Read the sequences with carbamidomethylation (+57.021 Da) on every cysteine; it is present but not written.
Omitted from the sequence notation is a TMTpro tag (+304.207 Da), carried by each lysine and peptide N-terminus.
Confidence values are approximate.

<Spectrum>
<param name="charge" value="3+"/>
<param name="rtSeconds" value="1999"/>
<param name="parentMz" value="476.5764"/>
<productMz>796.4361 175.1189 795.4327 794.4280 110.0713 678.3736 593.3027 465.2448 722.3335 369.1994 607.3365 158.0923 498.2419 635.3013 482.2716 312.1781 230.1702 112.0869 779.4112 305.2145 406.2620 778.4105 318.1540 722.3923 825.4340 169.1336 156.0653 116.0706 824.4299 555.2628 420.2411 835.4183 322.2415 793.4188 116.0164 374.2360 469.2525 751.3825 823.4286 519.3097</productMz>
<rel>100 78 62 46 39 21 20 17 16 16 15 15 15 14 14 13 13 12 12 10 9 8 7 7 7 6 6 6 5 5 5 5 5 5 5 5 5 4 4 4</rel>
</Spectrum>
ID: CQLSHEGHR, secure, 99%
Molecular formula: C52[13C]7H95N19[15N]2O18S
Calculated mass: 1426.7060 Da
Matched intensity: 43%
Bonds covered: 8 of 8
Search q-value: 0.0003
Protein match: Obscurin (OBSCN, Q5VST9)
Protein positions: 3141-3149
Measured neutral mass: 1426.707 Da
Stretches of unproven order: none
Ion assignments: 110.07 -> Imm-H, 112.09 -> Imm-R-NH3, 158.09 -> y1-NH3, 175.12 -> y1, 305.21 -> intact tag, 312.18 -> y2, 318.15 -> y5++, 369.20 -> y3, 465.24 -> b1, 498.24 -> y4, 593.30 -> b2, 635.30 -> y5, 722.33 -> y6, 793.42 -> b4, 835.42 -> y7

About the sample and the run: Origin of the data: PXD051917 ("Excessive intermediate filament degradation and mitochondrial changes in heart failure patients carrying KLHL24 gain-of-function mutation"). organism=Homo sapiens. Proteins were cut into peptides with trypsin. These are HCD spectra acquired on Orbitrap Exploris 480.